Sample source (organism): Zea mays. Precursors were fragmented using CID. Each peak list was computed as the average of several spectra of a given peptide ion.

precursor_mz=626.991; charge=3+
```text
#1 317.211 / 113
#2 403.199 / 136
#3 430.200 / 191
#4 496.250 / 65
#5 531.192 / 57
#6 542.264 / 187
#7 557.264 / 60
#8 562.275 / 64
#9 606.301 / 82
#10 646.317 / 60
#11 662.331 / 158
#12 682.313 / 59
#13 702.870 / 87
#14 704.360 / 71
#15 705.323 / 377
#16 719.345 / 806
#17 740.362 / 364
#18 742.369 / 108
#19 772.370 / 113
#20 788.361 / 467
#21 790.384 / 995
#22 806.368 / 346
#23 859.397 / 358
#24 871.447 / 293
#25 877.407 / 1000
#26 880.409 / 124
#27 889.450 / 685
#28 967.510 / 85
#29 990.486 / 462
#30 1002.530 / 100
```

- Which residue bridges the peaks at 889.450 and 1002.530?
  The gap amounts to 113.080; the matching residue is leucine or isoleucine (L/I) at residue mass 113.084.

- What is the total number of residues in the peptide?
  18 amino acid residues.

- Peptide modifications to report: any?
  Negative.

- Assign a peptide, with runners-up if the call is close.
  HFISGYTALVAGTEDGIK
Est. probability: 0.99

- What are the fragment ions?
  317.21: y3 +GIK
662.33: y6 +TED
719.35: y7 +G
790.38: y8 +A
889.45: y9 +V
1002.53: y10 +L
871.45: y17++
542.26: b5
705.32: b6 +Y
806.37: b7 +T
877.41: b8 +A
990.49: b9 +L
772.37: y8-H2O
788.36: b7-H2O
859.40: b8-H2O
430.20: b8-H2O++

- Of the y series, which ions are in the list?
  y3, y6, y7, y8, y9, y10 and y17.

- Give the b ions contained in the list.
  b5, b6, b7, b8 and b9.